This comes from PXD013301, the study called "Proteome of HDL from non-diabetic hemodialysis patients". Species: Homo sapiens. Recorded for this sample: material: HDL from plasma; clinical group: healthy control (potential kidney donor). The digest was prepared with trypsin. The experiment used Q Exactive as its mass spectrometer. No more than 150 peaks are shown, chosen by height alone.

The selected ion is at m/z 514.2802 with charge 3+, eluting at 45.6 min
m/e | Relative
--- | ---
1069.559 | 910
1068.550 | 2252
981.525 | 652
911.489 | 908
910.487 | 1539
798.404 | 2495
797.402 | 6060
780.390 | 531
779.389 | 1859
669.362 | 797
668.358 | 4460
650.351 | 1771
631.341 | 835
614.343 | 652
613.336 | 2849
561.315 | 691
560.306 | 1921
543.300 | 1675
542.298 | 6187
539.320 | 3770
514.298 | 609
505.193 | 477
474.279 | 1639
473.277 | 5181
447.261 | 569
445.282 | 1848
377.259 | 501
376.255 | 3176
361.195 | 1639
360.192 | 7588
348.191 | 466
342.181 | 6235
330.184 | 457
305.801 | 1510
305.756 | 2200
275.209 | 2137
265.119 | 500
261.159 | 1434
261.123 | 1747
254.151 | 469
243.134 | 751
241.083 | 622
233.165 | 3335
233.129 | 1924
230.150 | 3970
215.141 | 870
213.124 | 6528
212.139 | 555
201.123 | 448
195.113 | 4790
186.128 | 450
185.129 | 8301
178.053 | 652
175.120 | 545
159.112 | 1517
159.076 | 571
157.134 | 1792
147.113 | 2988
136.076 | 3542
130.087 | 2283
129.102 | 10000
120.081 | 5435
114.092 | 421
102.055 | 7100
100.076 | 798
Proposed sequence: [+26.0157]-VSFLSALEEYTKK
P(correct): 90%
Theoretical neutral mass: 1539.8185 Da
Error: +0.2 ppm
Matched intensity: 87%
Bond coverage: 11 of 12
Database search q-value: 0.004
Residues the ladder does not order: V1-S2
Annotation: 147.113 y1 | 275.209 y2 | 376.255 y3 | 539.320 y4 | 668.358 y5 | 797.402 y6 | 910.487 y7 | 981.525 y8 | 1068.550 y9 | 213.124 b2 | 360.192 b3 | 473.277 b4 | 560.306 b5 | 631.341 b6 | 129.102 y1-H2O | 130.087 y1-NH3 | 261.159 y4-H2O++ | 650.351 y5-H2O | 779.389 y6-H2O | 195.113 b2-H2O | 342.181 b3-H2O | 542.298 b5-H2O | 613.336 b6-H2O | 185.129 a2 | 445.282 a4 | 159.076 internal SA | 201.123 internal LS | 212.139 internal TK-H2O | 215.141 internal LE-CO | 230.150 internal TK | 243.134 internal LE | 265.119 internal YT | 348.191 internal SFL | 102.055 imm E | 120.081 imm F | 136.076 imm Y | 361.195 b3 isotope | 377.259 y3 isotope | 474.279 b4 isotope | 543.300 b5-H2O isotope | 561.315 b5 isotope | 614.343 b6-H2O isotope | 669.362 y5 isotope | 780.390 y6-H2O isotope | 798.404 y6 isotope | 911.489 y7 isotope | 1069.559 y9 isotope